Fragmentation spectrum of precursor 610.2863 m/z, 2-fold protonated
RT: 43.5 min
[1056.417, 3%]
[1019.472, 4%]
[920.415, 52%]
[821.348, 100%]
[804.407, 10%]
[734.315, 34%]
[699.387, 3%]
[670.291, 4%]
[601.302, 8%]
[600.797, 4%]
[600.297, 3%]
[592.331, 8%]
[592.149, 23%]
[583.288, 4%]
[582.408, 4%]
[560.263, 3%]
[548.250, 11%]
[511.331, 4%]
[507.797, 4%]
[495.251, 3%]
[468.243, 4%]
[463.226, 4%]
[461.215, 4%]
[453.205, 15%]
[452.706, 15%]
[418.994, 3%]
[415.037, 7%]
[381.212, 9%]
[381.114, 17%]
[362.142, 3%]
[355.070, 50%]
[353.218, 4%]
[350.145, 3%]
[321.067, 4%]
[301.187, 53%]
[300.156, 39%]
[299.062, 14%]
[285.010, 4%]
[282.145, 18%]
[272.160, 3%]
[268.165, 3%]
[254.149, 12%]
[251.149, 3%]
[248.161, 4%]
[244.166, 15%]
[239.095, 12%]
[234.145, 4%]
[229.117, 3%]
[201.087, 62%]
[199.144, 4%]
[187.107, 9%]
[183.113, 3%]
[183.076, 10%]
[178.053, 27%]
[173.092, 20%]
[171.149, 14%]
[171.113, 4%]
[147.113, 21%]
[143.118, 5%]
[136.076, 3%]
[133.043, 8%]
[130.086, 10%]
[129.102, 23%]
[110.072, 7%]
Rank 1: EAVVSGESC(+57.02)PGK, 99%
Monoisotopic mass: 1218.5551 Da | Share of listed intensity explained: 61% | Backbone bonds with an ion: 8 of 11
Matched peaks:
147.113,y1
301.187,y3
461.215,y4
548.250,y5
734.315,y7
821.348,y8
920.415,y9
201.087,b2
300.156,b3
129.102,y1-H2O
130.086,y1-NH3
187.107,y2-NH3
183.076,b2-H2O
282.145,b3-H2O
381.212,b4-H2O
468.243,b5-H2O
173.092,a2
272.160,a3
143.118,int. AV-CO
171.113,int. AV
171.149,int. VV-CO
199.144,int. VV
133.043,Imm-C(cam)

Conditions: The sample is from Homo sapiens. Sample details: material: colorectal tissue, microdissected cells (FFPE); clinical group: cancer. Fragmentation type: HCD.